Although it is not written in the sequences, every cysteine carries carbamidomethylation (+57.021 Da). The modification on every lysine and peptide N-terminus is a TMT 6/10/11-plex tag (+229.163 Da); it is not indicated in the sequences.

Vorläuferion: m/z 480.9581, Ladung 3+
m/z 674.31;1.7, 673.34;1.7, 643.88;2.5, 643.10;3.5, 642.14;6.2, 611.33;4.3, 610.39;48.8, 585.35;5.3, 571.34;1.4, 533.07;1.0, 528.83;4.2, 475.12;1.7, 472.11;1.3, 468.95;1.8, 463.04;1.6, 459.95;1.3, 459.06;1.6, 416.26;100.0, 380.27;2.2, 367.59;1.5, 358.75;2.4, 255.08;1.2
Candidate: KEDPQLPR, very strong, 99%
Modified residues: only the fixed ones | Formula: C58[13C]8H111N15[15N]2O18 | Theoretical neutral mass: 1439.8502 Da | Precursor mass error: +1.6 ppm | Intensity explained: 84% | Bond coverage: 4 of 7 | Protein match: Stromal membrane-associated protein 2 (SMAP2, Q8WU79) | Residues: 167-174 | Organism: Homo sapiens | Order not shown by the fragments: K1-E2, P4-Q5, P7-R8
Fragment annotation:
ion	m/z
b2++	358.75
b3++	416.26
b5++	528.83
b6++	585.35
y5+	610.39
y5+ 13C	611.33

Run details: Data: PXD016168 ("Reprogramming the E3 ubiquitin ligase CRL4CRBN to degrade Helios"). This sample is of Homo sapiens origin. The sample: run type: fraction series; strain: Jurkat; material: cells; health: T-cell acute lymphoblastic leukemia cell line; time: 4 hours; tmt channels: vehicle (DMSO) x3, ALV1 1 µM, ALV2 1 µM; fraction: 2. Peptides were produced with trypsin as the protease. Instrument: Orbitrap Fusion Lumos; fragmentation: CID. Fragment m/z values are accurate only to about 0.5.